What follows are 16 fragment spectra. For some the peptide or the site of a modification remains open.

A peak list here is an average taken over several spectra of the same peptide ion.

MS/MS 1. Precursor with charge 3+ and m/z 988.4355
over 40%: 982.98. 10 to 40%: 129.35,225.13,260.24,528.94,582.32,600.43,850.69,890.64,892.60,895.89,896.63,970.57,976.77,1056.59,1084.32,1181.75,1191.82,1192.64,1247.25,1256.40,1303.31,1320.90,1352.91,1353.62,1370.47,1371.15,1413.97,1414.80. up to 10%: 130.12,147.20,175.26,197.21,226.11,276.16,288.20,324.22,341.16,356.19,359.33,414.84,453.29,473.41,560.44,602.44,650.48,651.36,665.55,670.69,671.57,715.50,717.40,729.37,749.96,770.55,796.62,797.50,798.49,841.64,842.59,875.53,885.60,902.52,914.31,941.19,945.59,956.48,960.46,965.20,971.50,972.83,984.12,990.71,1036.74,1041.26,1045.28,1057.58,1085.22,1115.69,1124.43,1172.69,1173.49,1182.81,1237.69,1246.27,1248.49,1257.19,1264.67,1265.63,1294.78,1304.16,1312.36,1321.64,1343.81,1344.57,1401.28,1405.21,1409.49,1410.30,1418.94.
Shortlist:
- HSVEESQSSSDRPASDQTC(+57.02)GTDENVLK (0.99)
Mods: carbamidomethylation on C19 | Backbone bonds with an ion: 17 of 26
Assignments: 147.20 y1 | 197.21 a2 | 225.13 b2 | 260.24 y2 | 324.22 b3 | 359.33 y3 | 453.29 b4 | 473.41 y4 | 582.32 b5 | 602.44 y5 | 665.55 b12 2+ | 717.40 y6 | 841.64 b16-H2O 2+ | 850.69 b16 2+ | 875.53 y8 | 895.89 y16 2+ | 965.20 b18 2+ | 1084.32 y20 2+ | 1173.49 b11 | 1181.75 b22 2+ | 1191.82 y22 2+ | 1246.27 b23 2+ | 1247.25 y23-H2O 2+ | 1256.40 y23 2+ | 1264.67 y11 | 1265.63 y11 13C | 1303.31 b24 2+ | 1320.90 y24 2+ | 1352.91 b25 2+ | 1370.47 y25 2+ | 1413.97 y26 2+

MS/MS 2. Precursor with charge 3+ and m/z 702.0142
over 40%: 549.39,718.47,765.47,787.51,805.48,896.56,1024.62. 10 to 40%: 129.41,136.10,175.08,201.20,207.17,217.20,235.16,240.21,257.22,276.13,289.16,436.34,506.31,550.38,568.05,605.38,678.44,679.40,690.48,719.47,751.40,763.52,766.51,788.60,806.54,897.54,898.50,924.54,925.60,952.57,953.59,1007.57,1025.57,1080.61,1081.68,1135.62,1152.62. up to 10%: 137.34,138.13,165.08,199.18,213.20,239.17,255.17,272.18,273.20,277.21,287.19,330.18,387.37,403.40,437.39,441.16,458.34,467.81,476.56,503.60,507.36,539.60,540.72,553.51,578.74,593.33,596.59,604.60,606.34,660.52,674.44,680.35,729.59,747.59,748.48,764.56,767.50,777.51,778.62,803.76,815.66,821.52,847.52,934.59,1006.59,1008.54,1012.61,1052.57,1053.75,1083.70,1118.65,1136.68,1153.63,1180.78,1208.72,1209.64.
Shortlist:
- FRSDVLSFQQMSELFNR (0.99)
Mods: none | Backbone bonds with an ion: 13 of 16
Assignments: 175.08 y1 | 272.18 y2-NH3 | 287.19 b2-NH3 | 289.16 y2 | 403.40 b7 2+ | 436.34 y3 | 437.39 y3 13C | 467.81 b8-H2O 2+ | 506.31 b4 | 507.36 b4 13C | 549.39 y4 | 550.38 y4 13C | 605.38 b5 | 606.34 b5 13C | 678.44 y5 | 679.40 y5 13C | 690.48 a6 | 718.47 b6 | 719.47 b6 13C | 748.48 y6-NH3 | 765.47 y6 | 766.51 y6 13C | 777.51 a7 | 787.51 b7-H2O | 788.60 b7-H2O 13C | 805.48 b7 | 806.54 b7 13C | 896.56 y7 | 897.54 y7 13C | 934.59 b8-H2O | 952.57 b8 | 953.59 b8 13C | 1006.59 y8-H2O | 1007.57 y8-NH3 | 1008.54 y8-NH3 13C | 1024.62 y8 | 1025.57 y8 13C | 1080.61 b9 | 1081.68 b9 13C | 1135.62 y9-NH3 | 1136.68 y9-NH3 13C | 1152.62 y9 | 1153.63 y9 13C | 1208.72 b10 | 1209.64 b10 13C

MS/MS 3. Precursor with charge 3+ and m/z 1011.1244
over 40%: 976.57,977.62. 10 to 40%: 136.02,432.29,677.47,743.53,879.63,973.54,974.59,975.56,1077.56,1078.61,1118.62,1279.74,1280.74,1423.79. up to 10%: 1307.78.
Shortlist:
- FQRPTLDDGSFTAGDGSSDTPTNSEMGLK (0.90)
Mods: none | Backbone bonds with an ion: 8 of 28
Assignments: 432.29 b3 | 743.53 b6 | 879.63 y8 | 973.54 b8 | 976.57 y9 | 977.62 y9 13C | 1077.56 y10 | 1078.61 y10 13C | 1118.62 b22-H2O 2+ | 1279.74 y12 | 1280.74 y12 13C | 1423.79 y14

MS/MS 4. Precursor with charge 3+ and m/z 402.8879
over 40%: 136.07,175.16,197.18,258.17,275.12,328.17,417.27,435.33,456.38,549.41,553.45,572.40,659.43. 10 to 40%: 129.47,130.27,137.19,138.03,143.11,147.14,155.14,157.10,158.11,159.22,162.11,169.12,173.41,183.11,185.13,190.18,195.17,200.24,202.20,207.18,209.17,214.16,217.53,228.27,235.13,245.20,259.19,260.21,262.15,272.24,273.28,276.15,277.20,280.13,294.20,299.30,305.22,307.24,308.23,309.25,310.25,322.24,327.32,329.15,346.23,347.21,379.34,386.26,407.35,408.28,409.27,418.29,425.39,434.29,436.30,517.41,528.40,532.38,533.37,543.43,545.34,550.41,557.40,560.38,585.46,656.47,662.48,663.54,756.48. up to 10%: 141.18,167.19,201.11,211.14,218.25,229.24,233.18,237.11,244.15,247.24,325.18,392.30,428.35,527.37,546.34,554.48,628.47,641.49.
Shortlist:
- HHAAQLNLFR (0.99)
Mods: none | Backbone bonds with an ion: 8 of 9
Assignments: 158.11 y1-NH3 | 175.16 y1 | 209.17 b4 2+ | 218.25 y3 2+ | 247.24 a2 | 273.28 b5 2+ | 275.12 b2 | 305.22 y2-NH3 | 322.24 y2 | 328.17 b3-H2O | 346.23 b3 | 417.27 b4 | 435.33 y3 | 436.30 y3 13C | 532.38 y4-NH3 | 533.37 y4-NH3 13C | 545.34 b5 | 546.34 b5 13C | 549.41 y4 | 550.41 y4 13C | 662.48 y5 | 663.54 y5 13C

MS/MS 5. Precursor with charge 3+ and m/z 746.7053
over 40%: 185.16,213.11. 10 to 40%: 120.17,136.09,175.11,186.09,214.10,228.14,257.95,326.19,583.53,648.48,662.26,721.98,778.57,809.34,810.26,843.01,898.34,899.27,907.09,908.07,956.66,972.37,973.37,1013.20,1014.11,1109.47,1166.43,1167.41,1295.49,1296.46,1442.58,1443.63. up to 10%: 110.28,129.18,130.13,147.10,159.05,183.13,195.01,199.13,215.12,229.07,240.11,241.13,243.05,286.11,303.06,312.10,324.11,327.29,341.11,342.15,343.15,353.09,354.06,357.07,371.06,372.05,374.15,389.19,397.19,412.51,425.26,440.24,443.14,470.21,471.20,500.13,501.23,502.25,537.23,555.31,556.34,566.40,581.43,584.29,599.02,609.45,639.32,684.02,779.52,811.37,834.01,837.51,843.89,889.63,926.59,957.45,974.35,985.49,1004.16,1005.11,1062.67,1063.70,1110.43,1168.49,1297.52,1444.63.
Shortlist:
- IVLVQ(+0.98)ELFEGHYFC(+57.02)QAQR (0.99)
Mods: deamidation on Q5 and carbamidomethylation on C14 | Backbone bonds with an ion: 16 of 17
Assignments: 120.17 Imm-F | 136.09 Imm-Y | 175.11 y1 | 185.16 a2 | 195.01 b2-H2O | 213.11 b2 | 286.11 y2-NH3 | 303.06 y2 | 326.19 b3 | 357.07 y3-NH3 | 374.15 y3 | 425.26 b4 | 502.25 y4 | 555.31 y8 2+ | 583.53 y9 2+ | 648.48 y10 2+ | 662.26 y5 | 721.98 y11 2+ | 778.57 y12 2+ | 809.34 y6 | 810.26 y6 13C | 843.01 y13 2+ | 898.34 y14-H2O 2+ | 972.37 y7 | 1013.20 y16 2+ | 1109.47 y8 | 1110.43 y8 13C | 1166.43 y9 | 1295.49 y10 | 1442.58 y11 | 1443.63 y11 13C

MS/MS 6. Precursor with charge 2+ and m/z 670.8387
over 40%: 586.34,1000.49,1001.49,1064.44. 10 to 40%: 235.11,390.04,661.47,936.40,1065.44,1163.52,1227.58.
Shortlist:
- IYEMM(+15.99)AIALGGR (0.60)
- IYEM(+15.99)MAIALGGR (0.30)
Assignments (best match): 586.34 y6 | 661.47 p-H2O 2+ | 1064.44 y10 | 1065.44 y10 13C | 1227.58 y11

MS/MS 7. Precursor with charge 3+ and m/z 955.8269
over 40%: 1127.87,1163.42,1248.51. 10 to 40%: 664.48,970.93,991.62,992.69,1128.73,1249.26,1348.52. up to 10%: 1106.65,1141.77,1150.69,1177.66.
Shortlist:
- GLSLGIALTVYGREEEADTLIEQMTR (0.90)
Mods: none | Backbone bonds with an ion: 9 of 25
Assignments: 664.48 y5 | 970.93 y16 2+ | 991.62 y8 | 992.69 y8 13C | 1106.65 y9 | 1127.87 y19 2+ | 1163.42 y20 2+ | 1177.66 y10 | 1248.51 y22 2+ | 1348.52 y24 2+

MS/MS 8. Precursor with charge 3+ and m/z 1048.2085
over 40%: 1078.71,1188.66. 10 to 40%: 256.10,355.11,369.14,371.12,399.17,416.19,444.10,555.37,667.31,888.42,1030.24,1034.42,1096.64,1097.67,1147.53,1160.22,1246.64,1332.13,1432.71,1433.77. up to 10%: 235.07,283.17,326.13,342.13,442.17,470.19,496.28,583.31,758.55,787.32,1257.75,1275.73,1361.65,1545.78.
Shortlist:
- IAAILWVGYPGEAGGAAIADVLFGYHNPSGR (0.99)
Mods: none | Backbone bonds with an ion: 15 of 30
Assignments: 256.10 b3 | 369.14 b4 | 399.17 y4-NH3 | 416.19 y4 | 444.10 y8 2+ | 667.31 y6 | 1030.24 y21 2+ | 1034.42 y9 | 1078.71 y22 2+ | 1147.53 y10 | 1160.22 y23 2+ | 1188.66 y24 2+ | 1246.64 y11 | 1361.65 y12 | 1432.71 y13 | 1433.77 y13 13C | 1545.78 y14

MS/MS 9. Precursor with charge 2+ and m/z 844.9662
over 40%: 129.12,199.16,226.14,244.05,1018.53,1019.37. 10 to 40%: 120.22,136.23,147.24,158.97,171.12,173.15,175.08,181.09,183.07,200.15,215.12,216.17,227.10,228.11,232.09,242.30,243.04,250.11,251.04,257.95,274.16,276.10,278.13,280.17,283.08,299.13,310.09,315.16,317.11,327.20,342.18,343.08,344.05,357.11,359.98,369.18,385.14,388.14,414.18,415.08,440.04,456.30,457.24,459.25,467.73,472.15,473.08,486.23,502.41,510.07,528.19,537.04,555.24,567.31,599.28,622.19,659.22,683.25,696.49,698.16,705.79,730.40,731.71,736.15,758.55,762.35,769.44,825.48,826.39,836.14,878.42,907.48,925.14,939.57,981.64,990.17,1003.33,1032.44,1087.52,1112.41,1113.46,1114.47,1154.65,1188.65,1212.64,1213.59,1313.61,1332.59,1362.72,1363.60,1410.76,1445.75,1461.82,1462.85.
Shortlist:
- KVVSSTGALC(+57.02)LSEIPK (0.99)
Mods: carbamidomethylation on C10 | Backbone bonds with an ion: 11 of 15
Assignments: 129.12 y1-H2O | 147.24 y1 | 226.14 y2-H2O | 244.05 y2 | 327.20 b3 | 414.18 b4 | 486.23 y4 | 659.22 b7 | 730.40 b8 | 825.48 b9-H2O | 826.39 b9-H2O 13C | 836.14 p-H2O 2+ | 1087.52 y10 | 1188.65 y11 | 1332.59 b13 | 1362.72 y13 | 1363.60 y13 13C | 1445.75 b14 | 1461.82 y14 | 1462.85 y14 13C

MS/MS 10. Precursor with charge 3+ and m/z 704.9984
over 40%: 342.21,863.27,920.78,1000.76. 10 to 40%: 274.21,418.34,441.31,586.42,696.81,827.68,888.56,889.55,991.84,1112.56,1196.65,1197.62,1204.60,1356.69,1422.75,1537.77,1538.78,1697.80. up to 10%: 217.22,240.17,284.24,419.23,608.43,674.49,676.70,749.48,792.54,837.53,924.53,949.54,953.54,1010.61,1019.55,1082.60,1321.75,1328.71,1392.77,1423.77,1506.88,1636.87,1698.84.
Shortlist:
- IC(+57.02)DAFNANRYPFPEDVGK (0.99)
Mods: carbamidomethylation on C2 | Backbone bonds with an ion: 9 of 17
Assignments: 274.21 b2 | 418.34 y4 | 419.23 y4 13C | 441.31 y11 3+ | 696.81 y12 2+ | 792.54 b7 | 827.68 y14 2+ | 863.27 y15 2+ | 888.56 y8 | 889.55 y8 13C | 920.78 y16 2+ | 991.84 y17-H2O 2+ or y17-NH3 2+ | 1000.76 y17 2+ | 1321.75 y11 | 1392.77 y12 | 1506.88 y13 | 1636.87 y14-NH3

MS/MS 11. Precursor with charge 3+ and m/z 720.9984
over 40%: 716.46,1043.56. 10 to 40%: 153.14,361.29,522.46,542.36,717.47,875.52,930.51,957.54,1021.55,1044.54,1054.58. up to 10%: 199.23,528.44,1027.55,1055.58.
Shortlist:
- FGLDHPYVNPM(+15.99)ASPEEWR (0.60)
Assignments: 361.29 y2 | 522.46 b9 2+ | 542.36 a5 | 716.46 y5 | 717.47 y5 13C | 1021.55 y8 | 1043.56 b9 | 1044.54 b9 13C

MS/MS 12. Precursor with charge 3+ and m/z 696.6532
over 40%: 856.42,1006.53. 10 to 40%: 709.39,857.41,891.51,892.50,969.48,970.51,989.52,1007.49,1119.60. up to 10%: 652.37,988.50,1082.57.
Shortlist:
- HAQDAEGM(+15.99)LIN(+0.98)GNFETAPR (0.70)
- HAQDAEGM(+15.99)LINGN(+0.98)FETAPR (0.20)
Assignments (best match): 652.37 b6 | 709.39 b7 | 856.42 b8 | 857.41 b8 13C | 891.51 y8 | 892.50 y8 13C | 969.48 b9 | 970.51 b9 13C | 988.50 y9-H2O | 989.52 y9-NH3 | 1006.53 y9 | 1007.49 y9 13C | 1082.57 b10 | 1119.60 y10

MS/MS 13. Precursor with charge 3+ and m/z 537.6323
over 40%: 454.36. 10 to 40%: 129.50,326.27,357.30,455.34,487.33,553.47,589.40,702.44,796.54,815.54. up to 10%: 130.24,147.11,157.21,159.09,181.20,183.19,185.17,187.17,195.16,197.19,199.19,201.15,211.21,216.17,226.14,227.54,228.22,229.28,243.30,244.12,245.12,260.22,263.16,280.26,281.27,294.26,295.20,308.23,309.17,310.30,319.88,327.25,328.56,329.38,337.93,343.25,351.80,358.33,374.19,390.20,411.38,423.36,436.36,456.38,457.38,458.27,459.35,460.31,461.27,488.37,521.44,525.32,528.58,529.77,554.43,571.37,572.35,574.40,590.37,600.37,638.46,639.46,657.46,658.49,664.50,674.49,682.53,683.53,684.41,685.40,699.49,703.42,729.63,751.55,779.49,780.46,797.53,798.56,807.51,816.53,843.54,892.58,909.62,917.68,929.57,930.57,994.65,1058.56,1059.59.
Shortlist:
- KSPM(+15.99)ELINEVPPIK (0.99)
Mods: oxidation on M4 | Backbone bonds with an ion: 11 of 13
Assignments: 147.11 y1 | 199.19 b2-NH3 | 216.17 b2 | 260.22 y2 | 357.30 y3 | 358.33 y3 13C | 436.36 y4-H2O | 454.36 y4 | 460.31 b4 | 553.47 y5 | 554.43 y5 13C | 589.40 b5 | 590.37 b5 13C | 664.50 y6-H2O | 682.53 y6 | 683.53 y6 13C | 684.41 b6-H2O | 702.44 b6 | 703.42 b6 13C | 796.54 y7 | 815.54 b7 | 816.53 b7 13C | 909.62 y8 | 929.57 b8 | 930.57 b8 13C | 1058.56 b9 | 1059.59 b9 13C

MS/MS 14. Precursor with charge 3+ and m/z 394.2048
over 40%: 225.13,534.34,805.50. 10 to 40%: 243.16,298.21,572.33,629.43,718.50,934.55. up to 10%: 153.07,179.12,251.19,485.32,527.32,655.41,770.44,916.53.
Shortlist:
- FVESALYHSK (0.90)
Mods: none | Backbone bonds with an ion: 3 of 9
Assignments: 534.34 y4 or b5 | 629.43 b6-H2O or y5-H2O | 718.50 y6 | 805.50 y7 | 916.53 y8-H2O | 934.55 y8

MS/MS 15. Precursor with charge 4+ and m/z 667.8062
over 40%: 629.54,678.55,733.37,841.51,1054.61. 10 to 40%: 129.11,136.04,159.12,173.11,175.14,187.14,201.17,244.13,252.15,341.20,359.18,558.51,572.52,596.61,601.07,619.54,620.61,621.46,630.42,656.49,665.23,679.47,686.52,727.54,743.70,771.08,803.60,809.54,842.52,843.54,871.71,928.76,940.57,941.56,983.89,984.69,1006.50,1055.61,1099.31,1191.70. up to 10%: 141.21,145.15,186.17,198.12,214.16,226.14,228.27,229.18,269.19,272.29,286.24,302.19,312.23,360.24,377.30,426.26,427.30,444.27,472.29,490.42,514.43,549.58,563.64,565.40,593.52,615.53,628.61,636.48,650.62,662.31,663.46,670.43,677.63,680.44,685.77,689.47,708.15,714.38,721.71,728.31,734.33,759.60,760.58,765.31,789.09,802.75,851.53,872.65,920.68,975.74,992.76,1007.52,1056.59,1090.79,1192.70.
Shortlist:
- GDADIGGVQNHSYYHNVYGMLMAR (0.99)
Mods: none | Backbone bonds with an ion: 18 of 23
Assignments: 136.04 Imm-Y | 145.15 a2 | 173.11 b2 | 175.14 y1 | 226.14 b3-H2O | 228.27 y2-H2O | 229.18 y2-NH3 | 244.13 b3 | 341.20 b4-H2O | 359.18 b4 | 377.30 y3 | 444.27 a5 | 472.29 b5 | 490.42 y4 | 596.61 y10 2+ | 621.46 y5 | 678.55 y6 | 679.47 y6 13C | 714.38 y18 3+ | 733.37 y19 3+ | 759.60 y12 2+ | 771.08 y20 3+ | 841.51 y7 | 842.52 y7 13C | 871.71 y14 2+ | 928.76 y15 2+ | 940.57 y8 | 941.56 y8 13C | 992.76 y16 2+ | 1054.61 y9 | 1055.61 y9 13C | 1099.31 y19 2+ | 1191.70 y10 | 1192.70 y10 13C

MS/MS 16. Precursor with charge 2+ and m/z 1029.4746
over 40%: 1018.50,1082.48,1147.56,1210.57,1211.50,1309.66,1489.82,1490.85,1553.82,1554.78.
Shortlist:
- GM(+15.99)ADNPFVQNALM(+15.99)DLYAR (0.60)
Assignments: 1082.48 y9 | 1210.57 y10 | 1211.50 y10 13C | 1309.66 y11 | 1553.82 y13 | 1554.78 y13 13C

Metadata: The sample under study is from Zea mays. The fragmentation method was HCD. The fragment scans are low resolution (about ±0.5 m/z).